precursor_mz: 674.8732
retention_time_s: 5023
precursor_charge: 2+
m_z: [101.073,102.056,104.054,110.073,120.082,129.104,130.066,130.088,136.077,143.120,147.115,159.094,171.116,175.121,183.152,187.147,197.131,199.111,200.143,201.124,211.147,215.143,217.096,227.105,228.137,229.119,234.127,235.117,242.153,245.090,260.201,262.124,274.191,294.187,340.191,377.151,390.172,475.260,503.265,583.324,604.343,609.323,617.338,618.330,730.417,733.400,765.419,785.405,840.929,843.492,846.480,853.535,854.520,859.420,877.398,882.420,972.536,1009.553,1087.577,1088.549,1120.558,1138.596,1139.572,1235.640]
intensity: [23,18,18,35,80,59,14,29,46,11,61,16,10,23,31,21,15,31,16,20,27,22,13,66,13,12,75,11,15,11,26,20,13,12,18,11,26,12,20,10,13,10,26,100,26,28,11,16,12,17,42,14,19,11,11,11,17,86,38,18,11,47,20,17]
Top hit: LPEYLENMVIK (high, 99%)
Molecular formula: C62H101N13O18S
Matched intensity: 43%
Backbone bonds with an ion: 8 of 10
Source protein: THO complex subunit 1 (THOC1, Q96FV9)
Position in protein: 518-528
Neutral mass: 1347.732 Da
Specificity: one end was not made by the enzyme
Peak annotations:
immonium E: 102.06
immonium M: 104.05
y1-H2O: 129.10
y1-NH3: 130.09
immonium Y: 136.08
y1: 147.12
a2: 183.15
b2: 211.15
y2: 260.20
b3: 340.19
internal-PEY: 390.17
y10-H2O++: 609.32
y10++: 618.33
y6: 733.40
y7: 846.48
b7: 859.42
y8: 1009.55
y9: 1138.60
y10: 1235.64

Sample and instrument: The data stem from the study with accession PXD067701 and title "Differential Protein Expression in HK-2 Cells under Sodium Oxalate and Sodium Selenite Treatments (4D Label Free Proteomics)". The biological source of the sample is Homo sapiens. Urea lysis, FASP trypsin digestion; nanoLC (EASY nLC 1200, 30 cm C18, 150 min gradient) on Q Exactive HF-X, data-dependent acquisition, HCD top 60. Conditions of this sample: strain: HK-2; material: cells; treatment: sodium oxalate. Cleavage enzyme: trypsin. The fragmentation method was HCD.